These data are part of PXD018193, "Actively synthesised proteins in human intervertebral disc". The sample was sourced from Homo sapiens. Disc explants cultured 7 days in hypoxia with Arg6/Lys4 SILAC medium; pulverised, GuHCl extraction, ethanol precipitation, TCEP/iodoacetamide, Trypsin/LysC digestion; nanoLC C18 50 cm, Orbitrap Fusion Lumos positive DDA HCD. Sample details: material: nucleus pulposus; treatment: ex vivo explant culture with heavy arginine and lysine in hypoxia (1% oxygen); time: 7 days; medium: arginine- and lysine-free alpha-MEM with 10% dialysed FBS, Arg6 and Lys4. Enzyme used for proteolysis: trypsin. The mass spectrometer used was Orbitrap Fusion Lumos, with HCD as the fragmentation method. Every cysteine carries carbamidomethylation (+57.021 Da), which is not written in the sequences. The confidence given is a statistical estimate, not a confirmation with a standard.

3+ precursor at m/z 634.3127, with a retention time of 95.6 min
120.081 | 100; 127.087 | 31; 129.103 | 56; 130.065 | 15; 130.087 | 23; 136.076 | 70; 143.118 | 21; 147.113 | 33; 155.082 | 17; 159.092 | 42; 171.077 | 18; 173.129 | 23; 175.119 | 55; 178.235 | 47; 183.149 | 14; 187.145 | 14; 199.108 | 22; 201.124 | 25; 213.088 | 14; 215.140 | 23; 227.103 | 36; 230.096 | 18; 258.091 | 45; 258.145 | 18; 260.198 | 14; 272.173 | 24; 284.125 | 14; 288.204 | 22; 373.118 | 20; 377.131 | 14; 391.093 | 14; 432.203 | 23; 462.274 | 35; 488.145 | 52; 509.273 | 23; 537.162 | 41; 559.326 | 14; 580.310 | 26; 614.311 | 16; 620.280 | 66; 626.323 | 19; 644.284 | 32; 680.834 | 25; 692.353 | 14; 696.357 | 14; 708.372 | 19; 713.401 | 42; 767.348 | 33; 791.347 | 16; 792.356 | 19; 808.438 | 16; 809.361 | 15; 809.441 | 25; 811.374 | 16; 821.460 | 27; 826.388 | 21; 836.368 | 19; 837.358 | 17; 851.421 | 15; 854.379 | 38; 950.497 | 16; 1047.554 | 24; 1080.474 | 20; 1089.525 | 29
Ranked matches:
* (+43.01)-RFGSEFSPELQASFQK | weak
Measured neutral mass: 1899.916 Da
Explained peaks: 120.081 (imm. F), 620.280 (b5), 129.103 (y1-18), 854.379 (b7), 147.113 (y1), 767.348 (b6), 821.460 (y7), 580.310 (y5), 1047.554 (y9), 509.273 (y4), 130.087 (y1-17), 826.388 (a7), 1080.474 (b9), 836.368 (b7-18), 708.372 (y6), 258.145 (y2-17), 837.358 (b7-17), 950.497 (y8), 851.421 (y15^2)